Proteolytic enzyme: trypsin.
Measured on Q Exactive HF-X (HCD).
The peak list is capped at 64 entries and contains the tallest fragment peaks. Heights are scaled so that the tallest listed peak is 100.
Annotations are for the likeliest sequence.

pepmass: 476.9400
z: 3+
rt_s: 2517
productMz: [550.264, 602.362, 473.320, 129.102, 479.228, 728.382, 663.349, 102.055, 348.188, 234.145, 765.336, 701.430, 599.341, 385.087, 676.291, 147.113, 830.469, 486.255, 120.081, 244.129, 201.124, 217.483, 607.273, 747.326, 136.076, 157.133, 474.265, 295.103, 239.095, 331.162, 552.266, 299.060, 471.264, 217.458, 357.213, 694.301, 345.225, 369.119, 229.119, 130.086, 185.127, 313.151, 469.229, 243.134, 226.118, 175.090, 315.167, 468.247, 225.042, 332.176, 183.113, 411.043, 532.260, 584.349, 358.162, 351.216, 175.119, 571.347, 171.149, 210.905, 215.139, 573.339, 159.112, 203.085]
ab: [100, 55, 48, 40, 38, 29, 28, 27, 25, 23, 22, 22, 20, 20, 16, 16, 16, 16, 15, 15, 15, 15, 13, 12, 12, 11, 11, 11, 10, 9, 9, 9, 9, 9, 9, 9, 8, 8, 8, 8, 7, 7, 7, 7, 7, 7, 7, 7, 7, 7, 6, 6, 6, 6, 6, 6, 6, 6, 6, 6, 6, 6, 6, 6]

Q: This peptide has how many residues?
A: Peptide length = 12 residues.

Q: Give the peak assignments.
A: 102.055 (imm(E)), 129.102 (y(1)-H2O), 130.086 (y(1)-NH3), 147.113 (y(1)), 226.118 (b(2)-H2O), 244.129 (b(2)), 351.216 (y(6)++), 357.213 (b(3)), 358.162 (internal DLE), 468.247 (b(4)-H2O), 469.229 (b(4)-NH3), 471.264 (prec-NH3+++), 473.320 (y(4)), 486.255 (b(4)), 571.347 (a(5)), 584.349 (y(5)-H2O), 599.341 (b(5)), 602.362 (y(5)), 701.430 (y(6)), 728.382 (b(6)), 830.469 (y(7))

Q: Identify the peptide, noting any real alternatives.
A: KDLEIEVEGLRK (firm)
Likely interfering peptide: DKFTDSAIAMNSK (3+), giving 234.145 (y(2)), 348.188 (y(3)), 479.228 (y(4)), 550.264 (y(5)), 607.273 (b(5)), 663.349 (y(6)), 694.301 (b(6)), 765.336 (b(7))